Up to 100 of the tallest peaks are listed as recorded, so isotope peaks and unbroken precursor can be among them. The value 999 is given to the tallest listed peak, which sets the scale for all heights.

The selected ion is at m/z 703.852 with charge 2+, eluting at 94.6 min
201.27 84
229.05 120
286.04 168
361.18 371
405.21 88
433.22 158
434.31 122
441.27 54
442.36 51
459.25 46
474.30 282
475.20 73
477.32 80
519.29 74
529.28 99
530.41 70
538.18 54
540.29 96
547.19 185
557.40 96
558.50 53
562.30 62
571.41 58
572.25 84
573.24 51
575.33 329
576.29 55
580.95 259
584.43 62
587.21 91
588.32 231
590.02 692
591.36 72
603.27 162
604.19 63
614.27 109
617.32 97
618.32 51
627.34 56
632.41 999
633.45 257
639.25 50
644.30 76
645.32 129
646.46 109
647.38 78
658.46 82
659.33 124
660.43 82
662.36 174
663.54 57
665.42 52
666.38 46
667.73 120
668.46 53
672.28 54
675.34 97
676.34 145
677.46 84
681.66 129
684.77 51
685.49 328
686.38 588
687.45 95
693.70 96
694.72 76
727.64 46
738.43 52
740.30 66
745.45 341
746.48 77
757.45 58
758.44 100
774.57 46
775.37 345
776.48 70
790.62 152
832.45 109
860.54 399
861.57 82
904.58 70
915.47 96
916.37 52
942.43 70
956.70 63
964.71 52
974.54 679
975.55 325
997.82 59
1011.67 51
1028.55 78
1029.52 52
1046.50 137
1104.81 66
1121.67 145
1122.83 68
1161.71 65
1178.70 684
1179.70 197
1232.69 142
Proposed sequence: DIGFNDLGTLWR
ID confidence: 99%
Modified residues: none
Elemental formula: C64H95N17O19
Theoretical neutral mass: 1405.6990 Da
Intensity explained: 61%
Backbone bonds with an ion: 10 of 11
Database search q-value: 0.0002
Species: Myxococcus xanthus
Residues the ladder does not order: D1-I2
Labelled peaks:
- y(5), 632.41
- y(10)++, 590.02
- y(10), 1178.70
- y(8), 974.54
- y(7), 860.54
- y(2), 361.18
- b(7), 775.37
- y(6), 745.45
- y(4), 575.33
- y(8) isotope, 975.55
- y(3), 474.30
- y(5) isotope, 633.45
- y(10) isotope, 1179.70
- b(5), 547.19
- b(6), 662.36
- b(3), 286.04
- b(4), 433.22
- y(9), 1121.67
- b(11), 1232.69
- b(10), 1046.50
- b(6)-NH3, 645.32
- b(2), 229.05
- b(8), 832.45
- b(7)-NH3, 758.44
- b(5)-H2O, 529.28
- y(4)-H2O, 557.40
- b(9)-H2O, 915.47
- a(4), 405.21
- a(2), 201.27
- y(7) isotope, 861.57
- b(10)-H2O, 1028.55
- y(6) isotope, 746.48
- b(6)-H2O, 644.30
- a(5), 519.29
- y(3) isotope, 475.20
- b(7) isotope, 776.48
- y(9) isotope, 1122.83
- b(7)-H2O, 757.45
- b(6) isotope, 663.54
- y(4) isotope, 576.29

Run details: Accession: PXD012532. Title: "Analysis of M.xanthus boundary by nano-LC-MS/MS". This one is from Myxococcus xanthus DK 1622. Conditions of this sample: strain: DK1622; material: colony cells from interaction zone; medium: CTT agar (1.5%); pairing: wild type with wild type (non-boundary); genotype: wild type. The digesting enzyme was trypsin. Spectra were recorded on LTQ Orbitrap Velos using CID fragmentation. Fragments were measured at unit resolution, so match them within 0.5 m/z.